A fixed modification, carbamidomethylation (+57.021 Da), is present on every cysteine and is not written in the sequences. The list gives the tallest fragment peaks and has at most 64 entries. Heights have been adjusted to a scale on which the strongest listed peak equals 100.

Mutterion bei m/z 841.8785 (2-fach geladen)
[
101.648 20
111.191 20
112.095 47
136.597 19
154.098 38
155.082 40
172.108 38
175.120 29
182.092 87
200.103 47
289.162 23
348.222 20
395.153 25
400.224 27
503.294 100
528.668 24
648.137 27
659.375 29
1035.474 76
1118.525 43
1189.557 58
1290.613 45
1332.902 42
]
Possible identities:
* QAETAM[+15.9949]SECGVTLNR, probability 0.90
PTMs: oxidation on M6
Chemical formula: C65H111N21O27S2
Precursor error: +1.5 ppm
Share of listed intensity explained: 62%
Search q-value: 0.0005
Measured neutral mass: 1681.742 Da
Peak identities: a2 = 172.108, y1 = 175.120, b2-H2O = 182.092, b2 = 200.103, y2 = 289.162, y4 = 503.294, y6 = 659.375, y9 = 1035.474, y10-CH4SO = 1118.525, y11-CH4SO = 1189.557, y12-CH4SO = 1290.613

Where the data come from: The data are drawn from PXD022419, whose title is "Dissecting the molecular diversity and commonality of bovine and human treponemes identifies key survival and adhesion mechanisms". Protease: trypsin. Acquisition was done on Q Exactive.